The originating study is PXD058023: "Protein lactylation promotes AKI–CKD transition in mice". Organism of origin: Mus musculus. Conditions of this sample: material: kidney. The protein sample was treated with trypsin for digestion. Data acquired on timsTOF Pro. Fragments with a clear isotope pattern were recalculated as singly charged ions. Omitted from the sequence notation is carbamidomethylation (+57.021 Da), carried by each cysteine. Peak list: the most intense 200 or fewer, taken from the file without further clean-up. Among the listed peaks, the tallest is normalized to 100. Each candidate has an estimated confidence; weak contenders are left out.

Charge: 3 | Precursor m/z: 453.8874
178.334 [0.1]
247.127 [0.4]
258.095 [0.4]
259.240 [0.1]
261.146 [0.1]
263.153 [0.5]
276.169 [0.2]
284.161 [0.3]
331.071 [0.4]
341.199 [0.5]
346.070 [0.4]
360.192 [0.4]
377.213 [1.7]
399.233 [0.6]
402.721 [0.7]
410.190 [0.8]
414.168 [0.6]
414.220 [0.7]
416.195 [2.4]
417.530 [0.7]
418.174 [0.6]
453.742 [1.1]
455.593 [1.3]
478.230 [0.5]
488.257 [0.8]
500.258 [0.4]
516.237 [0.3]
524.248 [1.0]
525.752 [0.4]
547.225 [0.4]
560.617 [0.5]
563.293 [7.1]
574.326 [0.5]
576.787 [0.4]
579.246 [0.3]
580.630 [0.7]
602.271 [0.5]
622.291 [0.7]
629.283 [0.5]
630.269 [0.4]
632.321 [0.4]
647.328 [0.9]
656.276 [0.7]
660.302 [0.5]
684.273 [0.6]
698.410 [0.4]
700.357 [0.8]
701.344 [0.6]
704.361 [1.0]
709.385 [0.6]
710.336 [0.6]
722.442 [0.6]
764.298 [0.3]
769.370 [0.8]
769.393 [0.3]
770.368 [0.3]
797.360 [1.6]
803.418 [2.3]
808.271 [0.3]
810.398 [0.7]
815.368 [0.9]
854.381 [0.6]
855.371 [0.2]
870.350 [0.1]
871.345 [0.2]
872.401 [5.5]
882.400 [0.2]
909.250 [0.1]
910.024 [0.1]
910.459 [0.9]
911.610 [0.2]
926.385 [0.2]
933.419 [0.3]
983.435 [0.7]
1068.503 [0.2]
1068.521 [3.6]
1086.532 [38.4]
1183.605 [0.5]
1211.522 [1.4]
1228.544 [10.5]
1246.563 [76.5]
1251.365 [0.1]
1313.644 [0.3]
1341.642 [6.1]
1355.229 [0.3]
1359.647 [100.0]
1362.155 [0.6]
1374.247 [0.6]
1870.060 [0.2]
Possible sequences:
- ICK[hydroxyisobutyryl]GDHWTTR - 0.90
Error: +0.2 ppm
Matched intensity: 86%
Bonds covered: 7 of 9
Species: Mus musculus
Neutral mass: 1358.640 Da
Identified fragments: 276.17 (y2), 377.21 (y3), 416.20 (y9+++), 488.26 (b3), 524.25 (int. K[hydroxyisobutyryl]GDH), 563.29 (y4), 660.30 (b5), 700.36 (y5), 769.37 (a6), 770.37 (a6 isotope), 797.36 (b6), 855.37 (y7-NH3), 872.40 (y7), 983.44 (b7), 1068.52 (y8-H2O), 1086.53 (y8), 1228.54 (y9-H2O), 1246.56 (y9), 1359.65 (parent)